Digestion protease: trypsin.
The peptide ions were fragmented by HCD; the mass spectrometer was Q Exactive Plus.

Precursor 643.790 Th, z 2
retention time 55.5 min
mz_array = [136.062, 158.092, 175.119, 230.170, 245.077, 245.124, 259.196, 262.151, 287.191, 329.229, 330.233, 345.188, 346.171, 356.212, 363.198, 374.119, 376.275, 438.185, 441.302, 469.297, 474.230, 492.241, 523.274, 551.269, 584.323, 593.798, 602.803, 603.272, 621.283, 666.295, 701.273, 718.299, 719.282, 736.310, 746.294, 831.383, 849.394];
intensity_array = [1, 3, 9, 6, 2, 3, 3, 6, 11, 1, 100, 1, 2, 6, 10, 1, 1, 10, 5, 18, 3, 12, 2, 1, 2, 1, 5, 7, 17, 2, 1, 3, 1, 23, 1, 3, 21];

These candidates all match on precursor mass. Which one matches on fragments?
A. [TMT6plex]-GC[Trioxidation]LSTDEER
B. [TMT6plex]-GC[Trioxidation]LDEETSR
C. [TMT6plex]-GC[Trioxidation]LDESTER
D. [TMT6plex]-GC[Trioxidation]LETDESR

Best fit: B
Series b and y, matched ions: 6 for A, 11 for B, 9 for C and 7 for D.

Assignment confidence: 0.90
Annotation:
175.119  y1
262.151  y2
363.198  y3
492.241  y4
621.283  y5
736.310  y6
849.394  y7
287.191  b1
438.185  b2
551.269  b3
666.295  b4
158.092  y1-NH3
245.124  y2-NH3
345.188  y3-H2O
346.171  y3-NH3
474.230  y4-H2O
603.272  y5-H2O
718.299  y6-H2O
719.282  y6-NH3
831.383  y7-H2O
259.196  a1
523.274  a3
245.077  int(DE)
374.119  int(DEE)
230.170  whole tag